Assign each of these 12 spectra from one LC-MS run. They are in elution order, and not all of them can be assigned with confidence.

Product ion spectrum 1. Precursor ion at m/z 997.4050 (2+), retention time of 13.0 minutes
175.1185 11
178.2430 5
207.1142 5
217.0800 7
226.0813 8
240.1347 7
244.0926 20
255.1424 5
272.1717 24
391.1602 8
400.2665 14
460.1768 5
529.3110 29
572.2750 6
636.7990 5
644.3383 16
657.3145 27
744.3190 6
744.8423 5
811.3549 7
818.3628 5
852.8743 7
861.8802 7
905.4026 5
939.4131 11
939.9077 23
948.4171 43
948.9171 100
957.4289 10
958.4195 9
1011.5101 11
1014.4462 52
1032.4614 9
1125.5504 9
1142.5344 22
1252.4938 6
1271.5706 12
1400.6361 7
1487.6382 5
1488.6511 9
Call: SSSFSEEKGES[Phospho]DDEKPR (confidence 99%)
Fragment assignments: 175.1185 = y1, 217.0800 = internal-SE, 244.0926 = b3-H2O, 255.1424 = y2-NH3, 272.1717 = y2, 391.1602 = b4-H2O, 400.2665 = y3, 529.3110 = y4, 644.3383 = y5, 939.4131 = b9, 948.4171 = precursor-H3PO4²⁺, 957.4289 = y8-H3PO4, 1014.4462 = y9-H3PO4, 1142.5344 = y10-H3PO4, 1252.4938 = b12-H3PO4, 1400.6361 = y12-H3PO4

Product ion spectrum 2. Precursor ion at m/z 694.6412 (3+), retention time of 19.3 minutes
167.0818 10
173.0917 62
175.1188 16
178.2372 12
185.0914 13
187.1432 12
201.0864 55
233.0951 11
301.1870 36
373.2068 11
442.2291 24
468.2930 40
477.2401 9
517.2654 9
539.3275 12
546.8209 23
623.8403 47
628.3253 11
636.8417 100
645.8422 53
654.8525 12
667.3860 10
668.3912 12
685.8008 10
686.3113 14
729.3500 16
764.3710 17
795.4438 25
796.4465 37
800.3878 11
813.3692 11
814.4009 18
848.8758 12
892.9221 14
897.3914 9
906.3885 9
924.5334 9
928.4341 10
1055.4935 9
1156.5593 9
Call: AEADASGNLTKES[Phospho]PDTNGPK (confidence 55%) / something unlisted (confidence 45%)
Fragment assignments: 173.0917 = a2, 201.0864 = b2, 301.1870 = y3, 897.3914 = y17-NH3²⁺

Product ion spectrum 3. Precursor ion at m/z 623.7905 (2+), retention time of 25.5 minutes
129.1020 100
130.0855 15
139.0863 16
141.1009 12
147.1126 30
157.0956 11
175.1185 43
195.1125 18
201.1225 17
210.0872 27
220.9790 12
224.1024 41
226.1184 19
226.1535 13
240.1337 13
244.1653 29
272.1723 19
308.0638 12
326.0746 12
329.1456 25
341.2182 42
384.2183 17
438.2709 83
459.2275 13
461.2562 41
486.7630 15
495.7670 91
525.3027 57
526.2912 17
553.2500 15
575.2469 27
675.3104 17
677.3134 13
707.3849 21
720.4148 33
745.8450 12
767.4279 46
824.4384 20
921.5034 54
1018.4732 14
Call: GTS[Phospho]PGSELPPPK (confidence 95%)
Fragment assignments: 129.1020 = y1-H2O, 130.0855 = y1-NH3, 147.1126 = y1, 195.1125 = internal-PP, 226.1535 = y2-H2O, 244.1653 = y2, 308.0638 = b3-H2O, 326.0746 = b3, 341.2182 = y3, 384.2183 = y7²⁺, 438.2709 = y4, 461.2562 = y9²⁺, 495.7670 = y10-H3PO4²⁺, 767.4279 = y7, 921.5034 = y9

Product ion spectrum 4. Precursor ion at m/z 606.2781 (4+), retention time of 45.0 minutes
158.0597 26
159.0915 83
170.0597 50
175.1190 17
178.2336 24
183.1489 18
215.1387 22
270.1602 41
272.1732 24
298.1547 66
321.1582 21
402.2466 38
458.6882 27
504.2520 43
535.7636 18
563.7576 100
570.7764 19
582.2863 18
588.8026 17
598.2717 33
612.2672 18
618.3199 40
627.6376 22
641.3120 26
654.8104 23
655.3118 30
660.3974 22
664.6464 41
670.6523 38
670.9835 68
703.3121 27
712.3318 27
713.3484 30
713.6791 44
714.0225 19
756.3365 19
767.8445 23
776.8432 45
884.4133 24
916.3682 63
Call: WKELSKEDLS[Phospho]PIC[Carbamidomethyl]DHSQNR (confidence 99%)
Fragment assignments: 159.0915 = Imm-W, 175.1190 = y1, 298.1547 = b2-NH3, 321.1582 = y5²⁺, 458.6882 = y7²⁺, 504.2520 = y4, 563.7576 = y9²⁺, 598.2717 = y10-H3PO4²⁺, 641.3120 = y5, 654.8104 = y11-H3PO4²⁺, 655.3118 = y11-H3PO4²⁺ iso1, 703.3121 = y17³⁺, 756.3365 = y6, 776.8432 = y13-H3PO4²⁺, 884.4133 = y15-H3PO4²⁺, 916.3682 = y7

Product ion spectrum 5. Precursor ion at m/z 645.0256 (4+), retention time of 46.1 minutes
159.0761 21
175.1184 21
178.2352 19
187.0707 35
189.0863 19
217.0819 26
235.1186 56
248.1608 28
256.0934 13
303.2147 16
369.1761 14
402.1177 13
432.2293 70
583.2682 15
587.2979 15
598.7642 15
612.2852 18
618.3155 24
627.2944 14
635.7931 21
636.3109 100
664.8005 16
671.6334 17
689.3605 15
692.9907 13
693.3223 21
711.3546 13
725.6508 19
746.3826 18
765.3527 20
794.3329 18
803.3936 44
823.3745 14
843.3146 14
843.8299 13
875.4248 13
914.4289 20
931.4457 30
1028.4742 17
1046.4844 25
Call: ADSEYTDKLQHYTSGHMT[Phospho]PGMK (confidence 30%) / ADSEYTDKLQHYTS[Phospho]GHMTPGMK (confidence 10%) / ADSEY[Phospho]TDKLQHYTSGHMTPGMK (confidence 5%) / something unlisted (confidence 55%)
Fragment assignments (top candidate): 159.0761 = a2, 187.0707 = b2, 256.0934 = b3-H2O, 432.2293 = y4, 635.7931 = b11-H2O²⁺, 664.8005 = y12-H3PO4²⁺, 725.6508 = y18³⁺, 1028.4742 = y10-H3PO4

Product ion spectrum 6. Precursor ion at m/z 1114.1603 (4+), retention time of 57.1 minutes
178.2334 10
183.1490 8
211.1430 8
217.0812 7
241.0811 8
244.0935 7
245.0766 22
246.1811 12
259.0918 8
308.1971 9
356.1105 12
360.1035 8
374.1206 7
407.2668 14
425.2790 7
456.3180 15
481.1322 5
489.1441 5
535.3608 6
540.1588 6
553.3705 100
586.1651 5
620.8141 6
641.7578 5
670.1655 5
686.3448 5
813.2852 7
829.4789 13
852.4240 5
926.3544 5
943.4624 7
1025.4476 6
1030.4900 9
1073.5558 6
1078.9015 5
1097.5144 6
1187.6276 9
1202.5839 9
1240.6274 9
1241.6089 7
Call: NAKKEDSDEDEDEEDEDDS[Phospho]DEDEDDEEEDEFEPPIVK (confidence 30%) / NAKKEDS[Phospho]DEDEDEEDEDDSDEDEDDEEEDEFEPPIVK (confidence 30%) / something unlisted (confidence 40%)
Fragment assignments (top candidate): 246.1811 = y2, 308.1971 = internal-PPI, 356.1105 = internal-EDE-H2O, 360.1035 = internal-DED, 374.1206 = internal-EDE, 407.2668 = internal-PPIV, 456.3180 = y4, 489.1441 = internal-DEDE, 553.3705 = y5, 686.3448 = b6, 829.4789 = y7, 1073.5558 = y9, 1202.5839 = y10

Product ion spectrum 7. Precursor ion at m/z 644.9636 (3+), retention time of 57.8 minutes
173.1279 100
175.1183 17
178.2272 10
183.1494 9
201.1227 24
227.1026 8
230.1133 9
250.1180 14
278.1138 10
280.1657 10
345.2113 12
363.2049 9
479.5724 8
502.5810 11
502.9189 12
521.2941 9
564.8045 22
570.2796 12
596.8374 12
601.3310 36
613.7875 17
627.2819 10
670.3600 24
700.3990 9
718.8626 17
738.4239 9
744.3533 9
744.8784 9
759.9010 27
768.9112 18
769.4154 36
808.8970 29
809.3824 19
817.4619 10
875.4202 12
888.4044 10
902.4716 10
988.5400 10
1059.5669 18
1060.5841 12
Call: SLES[Phospho]PLSSGKVS[Phospho]PESIR (confidence 98%)
Fragment assignments: 173.1279 = a2, 175.1183 = y1, 201.1227 = b2, 227.1026 = internal-PE, 521.2941 = y10-H3PO4²⁺, 564.8045 = y11-H3PO4²⁺, 570.2796 = y10²⁺, 601.3310 = y5, 613.7875 = y11²⁺, 670.3600 = y6-H3PO4, 718.8626 = y13²⁺, 769.4154 = y7-H3PO4

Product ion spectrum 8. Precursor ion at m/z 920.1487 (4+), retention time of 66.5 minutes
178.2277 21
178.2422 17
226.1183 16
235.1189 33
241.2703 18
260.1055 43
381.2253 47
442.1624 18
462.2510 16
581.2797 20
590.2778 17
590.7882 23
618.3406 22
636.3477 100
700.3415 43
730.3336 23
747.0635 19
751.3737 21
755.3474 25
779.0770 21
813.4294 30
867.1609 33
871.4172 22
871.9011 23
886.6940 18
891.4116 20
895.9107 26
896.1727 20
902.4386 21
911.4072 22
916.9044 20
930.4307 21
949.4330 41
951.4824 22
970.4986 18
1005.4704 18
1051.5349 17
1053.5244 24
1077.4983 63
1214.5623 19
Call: FRT[Phospho]PSELHNDNFS[Phospho]LSTIAEGSHPNDDPSAPHK (confidence 45%) / FRTPS[Phospho]ELHNDNFS[Phospho]LSTIAEGSHPNDDPSAPHK (confidence 25%) / FRT[Phospho]PSELHNDNFSLS[Phospho]TIAEGSHPNDDPSAPHK (confidence 5%) / something unlisted (confidence 25%)
Fragment assignments (top candidate): 381.2253 = y3, 590.2778 = b10-H3PO4²⁺, 618.3406 = y6-H2O, 636.3477 = y6, 700.3415 = b6-H3PO4, 751.3737 = y7, 813.4294 = b7-H3PO4, 911.4072 = b7, 930.4307 = y18²⁺, 1077.4983 = y10, 1214.5623 = y11

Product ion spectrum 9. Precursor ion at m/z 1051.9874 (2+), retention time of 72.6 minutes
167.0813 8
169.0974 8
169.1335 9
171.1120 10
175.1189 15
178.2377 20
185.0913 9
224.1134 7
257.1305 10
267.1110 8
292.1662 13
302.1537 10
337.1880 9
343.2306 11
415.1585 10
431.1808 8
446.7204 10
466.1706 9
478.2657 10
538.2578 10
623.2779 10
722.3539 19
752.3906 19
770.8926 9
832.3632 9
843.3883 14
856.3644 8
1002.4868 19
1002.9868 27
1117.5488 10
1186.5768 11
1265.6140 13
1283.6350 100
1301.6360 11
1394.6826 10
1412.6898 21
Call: VAMYKEPS[Phospho]LHDLTEFSR (confidence 98%)
Fragment assignments: 171.1120 = b2, 175.1189 = y1, 292.1662 = internal-YK, 302.1537 = b3, 538.2578 = y4, 722.3539 = b6, 752.3906 = y6, 770.8926 = y13-H3PO4²⁺, 1002.9868 = precursor-H3PO4²⁺, 1117.5488 = y9, 1186.5768 = y10-H3PO4, 1283.6350 = y11-H3PO4, 1412.6898 = y12-H3PO4

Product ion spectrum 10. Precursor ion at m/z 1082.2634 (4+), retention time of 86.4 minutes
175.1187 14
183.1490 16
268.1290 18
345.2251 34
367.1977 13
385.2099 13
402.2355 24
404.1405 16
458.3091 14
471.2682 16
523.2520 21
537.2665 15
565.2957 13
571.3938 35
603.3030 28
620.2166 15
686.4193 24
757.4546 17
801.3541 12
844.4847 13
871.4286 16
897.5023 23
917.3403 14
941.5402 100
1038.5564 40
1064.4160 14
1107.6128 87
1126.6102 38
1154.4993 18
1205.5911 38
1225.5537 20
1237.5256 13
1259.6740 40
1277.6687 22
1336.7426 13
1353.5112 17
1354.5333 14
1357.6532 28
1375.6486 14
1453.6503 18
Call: LLEKNEGITQPLPDSPKPMGTDQAIDALSSDFTC[Carbamidomethyl]SS[Phospho]PTGK (confidence 40%) / LLEKNEGITQPLPDSPKPMGTDQAIDALSSDFTC[Carbamidomethyl]S[Phospho]SPTGK (confidence 10%) / LLEKNEGITQPLPDSPKPMGTDQAIDALSSDFT[Phospho]C[Carbamidomethyl]SSPTGK (confidence 5%) / something unlisted (confidence 45%)
Fragment assignments (top candidate): 385.2099 = y4-NH3, 402.2355 = y4, 897.5023 = b8, 917.3403 = y8, 1064.4160 = y9, 1126.6102 = b10, 1336.7426 = b12, 1353.5112 = y12

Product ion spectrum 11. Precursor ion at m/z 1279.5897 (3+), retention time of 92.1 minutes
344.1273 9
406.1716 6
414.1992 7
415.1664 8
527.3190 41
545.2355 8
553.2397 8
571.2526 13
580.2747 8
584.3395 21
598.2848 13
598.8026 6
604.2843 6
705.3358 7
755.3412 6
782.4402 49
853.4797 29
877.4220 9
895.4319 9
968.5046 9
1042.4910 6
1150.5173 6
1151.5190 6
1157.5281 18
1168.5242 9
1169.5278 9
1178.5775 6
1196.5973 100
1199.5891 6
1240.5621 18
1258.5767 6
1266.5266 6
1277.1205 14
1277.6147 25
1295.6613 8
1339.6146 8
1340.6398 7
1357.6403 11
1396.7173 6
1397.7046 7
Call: TSPSSFPS[Phospho]PSTQPPGPSWTATFDTVPMDAPTGPPVSK (confidence 35%) / TS[Phospho]PSSFPSPSTQPPGPSWTATFDTVPMDAPTGPPVSK (confidence 25%) / TSPSS[Phospho]FPSPSTQPPGPSWTATFDTVPMDAPTGPPVSK (confidence 10%) / TSPS[Phospho]SFPSPSTQPPGPSWTATFDTVPMDAPTGPPVSK (confidence 10%) / something unlisted (confidence 20%)
Fragment assignments (top candidate): 344.1273 = internal-PMD, 414.1992 = internal-PSTQ, 415.1664 = internal-PMDA, 527.3190 = y5, 584.3395 = y6, 598.8026 = y12²⁺, 782.4402 = y8, 853.4797 = y9, 968.5046 = y10, 1178.5775 = y12-H2O, 1196.5973 = y12, 1277.1205 = y25²⁺, 1277.6147 = y25²⁺ iso1, 1295.6613 = y13, 1396.7173 = y14

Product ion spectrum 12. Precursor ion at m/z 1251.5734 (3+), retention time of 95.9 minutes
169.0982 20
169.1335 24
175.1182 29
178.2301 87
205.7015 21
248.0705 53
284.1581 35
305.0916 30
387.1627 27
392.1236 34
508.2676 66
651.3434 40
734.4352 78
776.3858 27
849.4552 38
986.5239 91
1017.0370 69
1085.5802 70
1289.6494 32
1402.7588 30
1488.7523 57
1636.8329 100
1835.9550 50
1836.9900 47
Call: SC[Carbamidomethyl]GSSC[Carbamidomethyl]ADSFVSSSSSQPVSIFSTSQVHDLIFWR (confidence 90%)
Fragment assignments: 175.1182 = y1, 248.0705 = b2, 284.1581 = internal-PVS, 305.0916 = b3, 392.1236 = b4, 508.2676 = y3, 734.4352 = y5, 849.4552 = y6, 986.5239 = y7, 1085.5802 = y8, 1289.6494 = y23-NH3²⁺, 1488.7523 = y12, 1835.9550 = y15

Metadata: The sample was sourced from Mus musculus. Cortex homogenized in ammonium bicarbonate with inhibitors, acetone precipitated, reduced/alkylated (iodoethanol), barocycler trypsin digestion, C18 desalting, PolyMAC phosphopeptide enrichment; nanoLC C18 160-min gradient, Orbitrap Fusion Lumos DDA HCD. Sample details: strain: C57; material: sensorimotor cortex homogenate; treatment: alpha-synuclein preformed fibrils; time: 3 months post-injection; extract: phosphopeptide enrichment (PolyMAC). The digestion used trypsin. Measured on Orbitrap Fusion Lumos (HCD).